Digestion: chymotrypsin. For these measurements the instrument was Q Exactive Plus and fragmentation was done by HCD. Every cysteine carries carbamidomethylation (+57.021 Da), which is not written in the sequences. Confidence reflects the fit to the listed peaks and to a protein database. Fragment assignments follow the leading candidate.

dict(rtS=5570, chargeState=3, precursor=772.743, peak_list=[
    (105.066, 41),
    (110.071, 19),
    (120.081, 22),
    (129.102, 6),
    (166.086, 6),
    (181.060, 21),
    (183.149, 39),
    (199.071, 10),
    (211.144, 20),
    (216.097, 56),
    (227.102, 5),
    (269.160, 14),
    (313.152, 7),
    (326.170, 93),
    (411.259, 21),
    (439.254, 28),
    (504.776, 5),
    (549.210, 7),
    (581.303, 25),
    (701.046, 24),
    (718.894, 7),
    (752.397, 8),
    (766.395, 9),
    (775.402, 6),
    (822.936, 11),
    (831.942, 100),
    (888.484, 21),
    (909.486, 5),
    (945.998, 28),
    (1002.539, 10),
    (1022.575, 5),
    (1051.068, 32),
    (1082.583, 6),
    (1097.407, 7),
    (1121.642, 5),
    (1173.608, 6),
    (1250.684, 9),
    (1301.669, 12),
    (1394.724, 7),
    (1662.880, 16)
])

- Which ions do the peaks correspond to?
  y2 at 269.160, y6 at 581.303, y9 at 909.486, y10 at 1022.575, y11 at 1121.642, y12 at 1250.684, y14^2+ at 718.894, y16 at 1662.880, y16^2+ at 831.942, y17^2+ at 888.484, y18^2+ at 945.998, y19^2+ at 1002.539, y20^2+ at 1051.068, y20^3+ at 701.046, b2 at 216.097, b3 at 313.152, y16-H2O^2+ at 822.936, b2-NH3 at 199.071, PL-CO internal at 183.149, PL internal at 211.144, PE internal at 227.102, PLD internal at 326.170, PLDL internal at 439.254, H immonium at 110.071

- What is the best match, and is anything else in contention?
  SQPLDLPESVEVIRATPSAGHL - secure, 99%